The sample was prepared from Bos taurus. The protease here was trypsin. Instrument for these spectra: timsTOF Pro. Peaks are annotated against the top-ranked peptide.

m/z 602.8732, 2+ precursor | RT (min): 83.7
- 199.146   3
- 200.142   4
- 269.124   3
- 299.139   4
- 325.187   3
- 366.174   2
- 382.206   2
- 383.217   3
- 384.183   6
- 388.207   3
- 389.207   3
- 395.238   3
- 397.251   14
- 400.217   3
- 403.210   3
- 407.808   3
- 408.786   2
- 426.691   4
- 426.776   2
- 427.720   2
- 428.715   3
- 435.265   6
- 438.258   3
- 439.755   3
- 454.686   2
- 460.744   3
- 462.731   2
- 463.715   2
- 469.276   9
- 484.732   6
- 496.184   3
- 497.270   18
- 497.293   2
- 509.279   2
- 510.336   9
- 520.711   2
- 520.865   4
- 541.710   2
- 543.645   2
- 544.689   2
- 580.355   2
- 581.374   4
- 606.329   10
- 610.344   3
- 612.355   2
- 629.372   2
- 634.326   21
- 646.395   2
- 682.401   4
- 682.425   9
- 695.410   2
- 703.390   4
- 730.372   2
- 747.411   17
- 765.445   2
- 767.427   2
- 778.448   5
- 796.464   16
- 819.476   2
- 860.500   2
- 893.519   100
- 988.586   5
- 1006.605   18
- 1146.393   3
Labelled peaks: 893.519 [y7+]; 1006.605 [y8+]; 199.146 [b2+]; 438.258 [y7-H2O++]; 988.586 [y8-H2O+]
Best candidate: VVINFKKTQK 60%
Neutral mass: 1203.732 Da